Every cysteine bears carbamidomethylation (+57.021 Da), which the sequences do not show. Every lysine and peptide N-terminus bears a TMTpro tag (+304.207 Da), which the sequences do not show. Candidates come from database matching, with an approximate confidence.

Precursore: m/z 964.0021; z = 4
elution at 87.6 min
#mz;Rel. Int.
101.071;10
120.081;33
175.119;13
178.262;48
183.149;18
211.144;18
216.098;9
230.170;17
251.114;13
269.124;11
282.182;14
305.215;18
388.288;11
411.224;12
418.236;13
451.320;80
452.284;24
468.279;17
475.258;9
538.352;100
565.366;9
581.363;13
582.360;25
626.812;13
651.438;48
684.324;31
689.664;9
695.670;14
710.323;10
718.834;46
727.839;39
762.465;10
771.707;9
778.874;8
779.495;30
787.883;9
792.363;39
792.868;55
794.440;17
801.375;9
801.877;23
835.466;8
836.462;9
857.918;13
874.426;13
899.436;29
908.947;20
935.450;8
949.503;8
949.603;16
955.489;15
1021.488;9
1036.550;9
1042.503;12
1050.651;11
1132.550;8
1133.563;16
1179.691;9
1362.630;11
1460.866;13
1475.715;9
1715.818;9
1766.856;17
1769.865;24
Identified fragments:
451.320,y1
538.352,y2
651.438,y3
779.495,y4
949.603,y6
1050.651,y7
1179.691,y8
1460.866,y11
468.279,b1
581.363,b2
762.465,y4-NH3
835.466,b5-CH4SO
949.503,b6-CH4SO
282.182,int PLA
411.224,int PLAE
101.071,Imm-Q
120.081,Imm-F
305.215,intact tag
Likeliest peptide: YLM[Oxidation]GNNSSEDSFLTANTVQPLAETGLQLSK (prob. 90%)
Mass error: +1.2 ppm | Share of listed intensity explained: 36% | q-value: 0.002 | Residues the ladder does not order: M3-Q19, P20-A22, G25-L26

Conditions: The sample is from Mus musculus. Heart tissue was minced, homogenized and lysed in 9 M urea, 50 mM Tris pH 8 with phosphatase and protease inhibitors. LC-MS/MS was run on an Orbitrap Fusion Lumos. Recorded for this sample: material: heart. The protease used was trypsin. Mass spectrometer Orbitrap Fusion Lumos, fragmentation HCD.